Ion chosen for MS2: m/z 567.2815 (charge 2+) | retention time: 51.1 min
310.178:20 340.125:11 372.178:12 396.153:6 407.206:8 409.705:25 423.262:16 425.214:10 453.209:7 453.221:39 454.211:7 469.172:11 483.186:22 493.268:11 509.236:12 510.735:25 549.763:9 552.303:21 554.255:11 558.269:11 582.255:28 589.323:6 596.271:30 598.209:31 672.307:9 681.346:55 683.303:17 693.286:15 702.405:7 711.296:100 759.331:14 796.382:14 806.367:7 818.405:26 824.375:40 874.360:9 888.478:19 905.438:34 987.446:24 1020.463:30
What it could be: {"LDSHEELYK": 0.99}
Modified residues: none; Calculated mass: 1132.5401 Da; Mass error: +7.4 ppm; Matched intensity: 79%; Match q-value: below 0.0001; Source protein: Cytoplasmic dynein 1 heavy chain 1 (DYNC1H1, Q14204); Species: Homo sapiens; Precursor neutral mass: 1132.548 Da; Cleavage: one end was not made by the enzyme; Residues whose order the peaks leave open: none
Labelled peaks: 310.178 is y2, 340.125 is internal DSH, 372.178 is internal EEL, 396.153 is internal HEE, 409.705 is y6(2+), 423.262 is y3, 425.214 is a4, 453.209 is b4, 453.221 is y7(2+), 483.186 is internal SHEE, 509.236 is internal HEEL, 510.735 is y8(2+), 552.303 is y4, 554.255 is a5, 558.269 is parent-18(2+), 582.255 is b5, 681.346 is y5, 683.303 is a6, 693.286 is b6-18, 711.296 is b6, 796.382 is a7, 806.367 is b7-18, 818.405 is y6, 824.375 is b7, 905.438 is y7, 987.446 is b8, 1020.463 is y8

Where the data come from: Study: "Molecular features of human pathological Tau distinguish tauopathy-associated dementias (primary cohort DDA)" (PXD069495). Material from Homo sapiens was analysed. Recorded for this sample: material: cerebral cortex; clinical group: chronic traumatic encephalopathy; extract: sarkosyl-insoluble fraction. Digestion of the proteins employed trypsin. Mass spectrometer: timsTOF Pro.